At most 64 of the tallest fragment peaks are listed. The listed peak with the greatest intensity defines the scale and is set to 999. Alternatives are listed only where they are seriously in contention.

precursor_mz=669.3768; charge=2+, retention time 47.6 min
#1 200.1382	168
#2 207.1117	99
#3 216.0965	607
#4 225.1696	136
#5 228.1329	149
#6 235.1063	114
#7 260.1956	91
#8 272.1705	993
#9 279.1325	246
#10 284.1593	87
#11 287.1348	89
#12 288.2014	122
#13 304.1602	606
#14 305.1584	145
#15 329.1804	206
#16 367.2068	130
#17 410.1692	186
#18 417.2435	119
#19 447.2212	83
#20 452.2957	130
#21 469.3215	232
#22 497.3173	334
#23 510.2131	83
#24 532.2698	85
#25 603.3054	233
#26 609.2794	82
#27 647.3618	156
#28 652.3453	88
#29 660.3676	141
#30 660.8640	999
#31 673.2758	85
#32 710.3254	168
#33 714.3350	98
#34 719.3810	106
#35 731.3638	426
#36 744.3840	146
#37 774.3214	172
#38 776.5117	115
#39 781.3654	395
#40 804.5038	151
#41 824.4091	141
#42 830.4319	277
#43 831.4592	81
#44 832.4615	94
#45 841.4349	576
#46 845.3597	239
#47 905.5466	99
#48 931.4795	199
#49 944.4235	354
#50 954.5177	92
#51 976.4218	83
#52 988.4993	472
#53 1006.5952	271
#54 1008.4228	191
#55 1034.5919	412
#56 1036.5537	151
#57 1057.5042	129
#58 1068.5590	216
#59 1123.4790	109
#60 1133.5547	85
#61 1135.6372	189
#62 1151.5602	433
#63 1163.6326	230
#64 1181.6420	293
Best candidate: RLNLPPLTEER (0.99)
Mods: none
Elemental formula: C58H100N18O18
Share of listed intensity explained: 38%
Measured neutral mass: 1336.739 Da
Stretches of unproven order: P6-L7
Identified fragments:
287.1348 y2-NH3
304.1602 y2
367.2068 b3-NH3
469.3215 a4
497.3173 b4
660.3676 prec-H2O^2
660.8640 prec-NH3^2
744.3840 y6
776.5117 a7
804.5038 b7
824.4091 y7-NH3
841.4349 y7
905.5466 b8
954.5177 y8
1006.5952 a9
1034.5919 b9
1068.5590 y9
1135.6372 a10
1163.6326 b10
1181.6420 y10

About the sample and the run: Conditions of this sample: organism: enrichment culture dominated by Candidatus Alkanivorans nitratireducens; material: enrichment culture cells; treatment: butane and nitrate; time: Phase 1 (nitrate reduction); setting: anaerobic bioreactor. Protein digestion was performed with trypsin. Instrument: Q Exactive (fragmentation by HCD).